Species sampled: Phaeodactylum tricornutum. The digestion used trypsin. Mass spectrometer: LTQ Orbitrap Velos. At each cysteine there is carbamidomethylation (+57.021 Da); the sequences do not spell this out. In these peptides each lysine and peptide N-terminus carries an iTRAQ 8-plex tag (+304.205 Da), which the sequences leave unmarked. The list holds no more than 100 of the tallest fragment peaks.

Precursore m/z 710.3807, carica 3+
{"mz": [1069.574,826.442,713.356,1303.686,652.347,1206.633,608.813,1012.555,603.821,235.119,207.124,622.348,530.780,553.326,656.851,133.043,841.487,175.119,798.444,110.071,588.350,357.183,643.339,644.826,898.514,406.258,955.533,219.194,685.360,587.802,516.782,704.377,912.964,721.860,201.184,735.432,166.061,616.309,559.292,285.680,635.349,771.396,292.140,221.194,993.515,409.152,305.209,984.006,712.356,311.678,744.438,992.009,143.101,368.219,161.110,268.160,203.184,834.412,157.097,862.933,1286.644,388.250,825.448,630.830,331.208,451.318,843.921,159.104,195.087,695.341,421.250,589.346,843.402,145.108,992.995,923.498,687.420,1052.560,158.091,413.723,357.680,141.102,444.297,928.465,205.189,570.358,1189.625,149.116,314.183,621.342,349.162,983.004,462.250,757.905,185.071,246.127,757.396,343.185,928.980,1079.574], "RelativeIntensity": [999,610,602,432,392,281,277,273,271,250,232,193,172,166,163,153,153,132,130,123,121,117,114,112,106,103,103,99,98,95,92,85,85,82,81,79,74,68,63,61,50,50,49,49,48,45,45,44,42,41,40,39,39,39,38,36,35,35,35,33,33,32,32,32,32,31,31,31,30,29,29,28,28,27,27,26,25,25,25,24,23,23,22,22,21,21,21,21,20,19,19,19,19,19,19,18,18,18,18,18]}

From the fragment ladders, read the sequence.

For precursor m/z 710.3807 and charge 3+: neutral mass 2128.120 Da.

y ladder (C-terminus first), start = water + proton (19.018):
y1 175.119: +156.101 = R
y? 331.208: +156.089 = a gap that may be R, or G + V (this step gives no order)
y? 444.297: +113.089 = L/I
y? 588.350: +144.053 = a gap that may be G + S (this step gives no order)
y? 687.420: +99.070 = V
y? 744.438: +57.018 = G
y? 841.487: +97.049 = P
y? 898.514: +57.027 = G
y? 955.533: +57.019 = G
y? 1012.555: +57.022 = G
y? 1069.574: +57.019 = G
y? 1206.633: +137.059 = H
y? 1303.686: +97.053 = P
Beyond the last y ion, up to the whole peptide (MH+): 825.44 = a stretch that the mass alone does not identify

b series, N-terminal residue first, counted from a proton (1.007):
b1 406.258: +405.251 = T with the terminal +304.21
b2 553.326: +147.068 = F
b3 713.356: +160.030 = C(+57.02)
b4 826.442: +113.086 = L/I
b5 923.498: +97.056 = P

From these steps alone: TFCLPHGGGGPGV[gap 144.053]L[gap 156.089]R. Each L may be isoleucine.

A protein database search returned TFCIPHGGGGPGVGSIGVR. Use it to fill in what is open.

GS weighs 144.053, for the gap of 144.053.
GV weighs 156.090, for the gap of 156.089.
Total: 2128.115 Da calculated, 2128.120 Da from the precursor.

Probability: 99%
Fragment assignments:
110.071: Imm-H
133.043: Imm-C(cam)
157.097: internal-GV
158.091: y1-NH3+
175.119: y1+
195.087: internal-HG
207.124: internal-PH-CO
235.119: internal-PH
292.140: internal-PHG
314.183: y3-NH3+
331.208: y3+
349.162: internal-PHGG
406.258: b1+
421.250: y9++
444.297: y4+
530.780: b6++
553.326: b2+
559.292: b7++
587.802: b8++
588.350: y6+
603.821: y14++
616.309: b9++
643.339: y15-H2O++
644.826: b10++
652.347: y15++
685.360: a3+
687.420: y7+
695.341: b3-H2O+
704.377: parent-H2O+++
713.356: b3+
721.860: b12++
744.438: y8+
771.396: b13++
798.444: a4+
826.442: b4+
834.412: b15-H2O++
841.487: y9+
898.514: y10+
923.498: b5+
928.465: b17++
955.533: y11+
1012.555: y12+
1052.560: y13-NH3+
1069.574: y13+
1206.633: y14+
1286.644: y15-NH3+
1303.686: y15+